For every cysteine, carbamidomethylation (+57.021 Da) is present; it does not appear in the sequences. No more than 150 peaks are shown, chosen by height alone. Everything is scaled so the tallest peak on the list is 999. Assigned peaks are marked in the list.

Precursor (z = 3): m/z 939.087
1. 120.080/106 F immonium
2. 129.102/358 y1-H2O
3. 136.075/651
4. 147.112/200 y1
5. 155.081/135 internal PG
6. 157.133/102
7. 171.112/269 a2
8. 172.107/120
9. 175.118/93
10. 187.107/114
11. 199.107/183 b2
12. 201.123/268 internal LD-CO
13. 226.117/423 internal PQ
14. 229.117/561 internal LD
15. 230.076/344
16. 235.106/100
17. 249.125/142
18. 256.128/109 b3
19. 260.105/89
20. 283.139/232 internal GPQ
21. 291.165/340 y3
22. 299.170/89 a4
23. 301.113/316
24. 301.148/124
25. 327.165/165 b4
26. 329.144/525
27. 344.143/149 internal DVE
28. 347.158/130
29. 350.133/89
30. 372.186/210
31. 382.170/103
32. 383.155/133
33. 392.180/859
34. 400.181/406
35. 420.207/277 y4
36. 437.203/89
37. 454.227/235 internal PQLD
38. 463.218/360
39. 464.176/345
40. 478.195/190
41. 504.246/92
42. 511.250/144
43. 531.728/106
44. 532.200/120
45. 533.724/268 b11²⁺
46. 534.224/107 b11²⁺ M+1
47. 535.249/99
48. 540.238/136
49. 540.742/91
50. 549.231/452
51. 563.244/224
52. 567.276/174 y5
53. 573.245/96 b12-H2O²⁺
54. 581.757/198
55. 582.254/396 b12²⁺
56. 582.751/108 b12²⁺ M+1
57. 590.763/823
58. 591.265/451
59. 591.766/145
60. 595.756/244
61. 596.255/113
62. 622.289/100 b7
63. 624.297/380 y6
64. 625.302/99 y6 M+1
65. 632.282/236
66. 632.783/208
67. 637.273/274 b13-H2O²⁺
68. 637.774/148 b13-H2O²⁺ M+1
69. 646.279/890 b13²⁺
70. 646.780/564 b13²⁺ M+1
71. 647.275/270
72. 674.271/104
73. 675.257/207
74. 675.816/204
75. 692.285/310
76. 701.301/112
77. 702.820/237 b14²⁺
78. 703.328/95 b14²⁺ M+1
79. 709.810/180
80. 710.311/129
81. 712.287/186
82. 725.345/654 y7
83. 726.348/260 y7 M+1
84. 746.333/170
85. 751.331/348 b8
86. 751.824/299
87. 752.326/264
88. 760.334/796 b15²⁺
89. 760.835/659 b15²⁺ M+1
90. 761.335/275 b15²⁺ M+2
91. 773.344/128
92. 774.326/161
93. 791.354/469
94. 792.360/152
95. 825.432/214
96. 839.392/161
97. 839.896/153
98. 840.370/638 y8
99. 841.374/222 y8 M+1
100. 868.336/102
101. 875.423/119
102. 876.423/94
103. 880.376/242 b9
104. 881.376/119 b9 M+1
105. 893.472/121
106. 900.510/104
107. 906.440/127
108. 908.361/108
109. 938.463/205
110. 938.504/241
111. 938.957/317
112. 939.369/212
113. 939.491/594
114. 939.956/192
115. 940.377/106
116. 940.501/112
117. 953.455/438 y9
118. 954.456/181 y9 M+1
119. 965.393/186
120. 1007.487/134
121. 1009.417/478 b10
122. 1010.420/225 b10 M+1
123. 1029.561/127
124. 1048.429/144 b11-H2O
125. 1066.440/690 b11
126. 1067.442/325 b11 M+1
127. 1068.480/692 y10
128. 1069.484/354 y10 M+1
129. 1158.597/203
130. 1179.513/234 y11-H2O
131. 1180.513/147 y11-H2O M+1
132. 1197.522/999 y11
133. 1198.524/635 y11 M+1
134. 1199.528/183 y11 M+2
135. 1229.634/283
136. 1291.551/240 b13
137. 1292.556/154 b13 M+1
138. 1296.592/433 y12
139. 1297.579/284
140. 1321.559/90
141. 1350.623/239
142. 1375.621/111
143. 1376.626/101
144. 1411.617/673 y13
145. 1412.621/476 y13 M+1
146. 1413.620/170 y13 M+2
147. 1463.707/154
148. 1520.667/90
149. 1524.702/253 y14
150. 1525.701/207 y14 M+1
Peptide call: TPGATGHEEEGPQLDVEDLN(deam)TGFEGSK, probability 98%
Modified residues: deamidation on N20; Chemical formula: C118H179N31O49; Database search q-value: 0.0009

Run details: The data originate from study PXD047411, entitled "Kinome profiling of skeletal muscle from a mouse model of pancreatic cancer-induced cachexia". In terms of species, the sample is from Mus musculus. The sample: strain: C57BL/6J; material: quadriceps muscle; extract: multiplexed kinase inhibitor bead enrichment. Digested with trypsin. Instrument: Q Exactive HF; fragmentation: HCD.